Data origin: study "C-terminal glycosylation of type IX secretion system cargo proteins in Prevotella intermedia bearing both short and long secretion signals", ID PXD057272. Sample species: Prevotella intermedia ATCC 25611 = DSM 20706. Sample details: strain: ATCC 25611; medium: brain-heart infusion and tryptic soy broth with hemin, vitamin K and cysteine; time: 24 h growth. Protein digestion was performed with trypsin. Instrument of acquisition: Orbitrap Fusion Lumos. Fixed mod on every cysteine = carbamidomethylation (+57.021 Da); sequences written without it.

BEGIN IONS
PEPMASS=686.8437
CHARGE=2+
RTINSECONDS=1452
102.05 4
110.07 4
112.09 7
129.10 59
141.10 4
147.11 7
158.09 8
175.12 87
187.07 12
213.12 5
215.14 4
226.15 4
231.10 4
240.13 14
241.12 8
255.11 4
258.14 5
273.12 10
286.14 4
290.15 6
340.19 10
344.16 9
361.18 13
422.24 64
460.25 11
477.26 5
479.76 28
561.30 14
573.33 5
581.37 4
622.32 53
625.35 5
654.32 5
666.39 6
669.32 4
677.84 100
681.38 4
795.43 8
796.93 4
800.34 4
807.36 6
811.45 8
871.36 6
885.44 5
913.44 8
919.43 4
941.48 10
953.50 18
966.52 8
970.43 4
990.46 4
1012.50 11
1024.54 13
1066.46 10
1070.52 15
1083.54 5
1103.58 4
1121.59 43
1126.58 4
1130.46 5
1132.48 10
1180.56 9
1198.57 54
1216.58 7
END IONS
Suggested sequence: EGVEDRNIVADR
ID confidence: 0.99
PTMs: none; Molecular formula: C55H93N19O22; Calculated monoisotopic mass: 1371.6743 Da; Share of listed intensity explained: 62%; Backbone bonds with an ion: 10 of 11; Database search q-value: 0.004; Precursor neutral mass: 1371.673 Da; Residues the ladder does not order: R6-N7
Assigned peaks:
102.05: a1+
112.09: imm. R-NH3
158.09: y1-NH3+
175.12: y1+
187.07: b2+
258.14: a3+
273.12: y2-NH3+
286.14: b3+
290.15: y2+
344.16: y3-NH3+
361.18: y3+
422.24: y7++
460.25: y4+
479.76: y8++
573.33: y5+
622.32: y11++
677.84: precursor-H2O++
885.44: a8+
913.44: b8+
941.48: y8-NH3+
1012.50: b9+
1070.52: y9-NH3+
1083.54: b10+
1180.56: b11-H2O+
1198.57: b11+